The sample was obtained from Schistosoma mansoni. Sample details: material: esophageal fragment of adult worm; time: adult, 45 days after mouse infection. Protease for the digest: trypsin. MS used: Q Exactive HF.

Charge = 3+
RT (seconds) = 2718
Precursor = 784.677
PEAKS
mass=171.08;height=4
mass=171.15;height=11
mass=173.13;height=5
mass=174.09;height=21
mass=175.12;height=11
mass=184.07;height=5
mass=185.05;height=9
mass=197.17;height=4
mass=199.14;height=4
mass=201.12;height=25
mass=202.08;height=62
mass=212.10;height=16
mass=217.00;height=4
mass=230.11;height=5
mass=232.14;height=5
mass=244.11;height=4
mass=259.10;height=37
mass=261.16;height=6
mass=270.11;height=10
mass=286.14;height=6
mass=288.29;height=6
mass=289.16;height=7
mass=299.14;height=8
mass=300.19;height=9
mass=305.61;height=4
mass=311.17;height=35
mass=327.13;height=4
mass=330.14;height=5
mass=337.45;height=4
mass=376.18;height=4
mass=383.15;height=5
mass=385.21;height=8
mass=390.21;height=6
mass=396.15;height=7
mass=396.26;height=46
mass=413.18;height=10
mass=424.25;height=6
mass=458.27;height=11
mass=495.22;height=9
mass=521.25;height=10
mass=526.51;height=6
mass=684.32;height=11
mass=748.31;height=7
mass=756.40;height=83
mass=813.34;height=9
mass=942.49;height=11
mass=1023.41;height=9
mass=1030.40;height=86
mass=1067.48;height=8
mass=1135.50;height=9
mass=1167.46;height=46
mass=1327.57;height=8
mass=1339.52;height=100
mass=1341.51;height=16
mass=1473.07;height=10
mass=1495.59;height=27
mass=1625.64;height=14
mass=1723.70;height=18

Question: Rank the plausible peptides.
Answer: NSGATVVVEGVGDHGC[Carbamidomethyl]EYMTGGR
P(correct): 0.90

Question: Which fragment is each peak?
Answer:
ion	m/z
internal-VV-CO	171.15
internal-TV-CO	173.13
a2	174.09
y1	175.12
b2-H2O	184.07
b2-NH3	185.05
internal-VV	199.14
internal-TV	201.12
b2	202.08
internal-GAT-H2O	212.10
internal-GAT	230.11
y2	232.14
b3	259.10
internal-VEG	286.14
y3	289.16
internal-TVV	300.19
b4	330.14
internal-VVEG	385.21
y4	390.21
b5-H2O	413.18
y5	521.25
y6	684.32
y14++	748.31
y9	1030.40
y21-NH3++	1067.48
y10	1167.46
y12	1339.52
y14	1495.59
y16	1723.70

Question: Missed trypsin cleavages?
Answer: It has none.

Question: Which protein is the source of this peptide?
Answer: glutamate synthase (NADH) (A0A3Q0KL96), residues 1452 to 1474; it is shared, with other genes numbering 1.